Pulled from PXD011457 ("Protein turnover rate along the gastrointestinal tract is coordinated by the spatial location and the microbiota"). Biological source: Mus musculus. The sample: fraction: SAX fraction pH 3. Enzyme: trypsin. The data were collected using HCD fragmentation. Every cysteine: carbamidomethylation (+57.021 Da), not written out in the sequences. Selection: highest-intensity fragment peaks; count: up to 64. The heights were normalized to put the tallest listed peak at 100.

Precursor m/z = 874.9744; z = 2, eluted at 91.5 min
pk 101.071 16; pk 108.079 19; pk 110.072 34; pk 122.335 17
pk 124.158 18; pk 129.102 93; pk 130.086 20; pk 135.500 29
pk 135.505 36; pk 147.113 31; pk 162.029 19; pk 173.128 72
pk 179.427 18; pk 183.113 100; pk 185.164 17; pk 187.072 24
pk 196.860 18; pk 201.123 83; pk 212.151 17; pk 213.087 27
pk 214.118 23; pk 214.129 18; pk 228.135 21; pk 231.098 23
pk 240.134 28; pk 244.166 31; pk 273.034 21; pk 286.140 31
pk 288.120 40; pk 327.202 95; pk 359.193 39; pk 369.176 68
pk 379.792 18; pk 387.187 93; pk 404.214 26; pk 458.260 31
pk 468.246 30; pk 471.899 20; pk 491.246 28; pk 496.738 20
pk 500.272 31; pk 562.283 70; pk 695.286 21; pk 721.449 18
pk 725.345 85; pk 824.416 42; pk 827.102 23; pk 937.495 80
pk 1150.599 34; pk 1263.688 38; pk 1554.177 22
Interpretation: VTEGVLNVIVYASAADK
Assignment confidence: secure
PTMs: none
Theoretical neutral mass: 1747.9356 Da
Matched intensity: 68%
Bond coverage: 10 of 16
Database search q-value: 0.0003
Matched peaks: 129.10 [y(1)-H2O] | 130.09 [y(1)-NH3] | 147.11 [y(1)] | 173.13 [a(2)] | 183.11 [b(2)-H2O] | 187.07 [internal-EG] | 201.12 [b(2)] | 213.09 [internal-TE-H2O] | 214.12 [internal-NV] | 228.14 [internal-LN] | 231.10 [internal-TE] | 286.14 [internal-EGV] | 288.12 [internal-TEG] | 327.20 [internal-VLN] | 359.19 [a(4)] | 369.18 [b(4)-H2O] | 387.19 [b(4)] | 404.21 [y(4)] | 468.25 [b(5)-H2O] | 491.25 [y(5)] | 562.28 [y(6)] | 725.35 [y(7)] | 824.42 [y(8)] | 937.50 [y(9)] | 1263.69 [y(12)]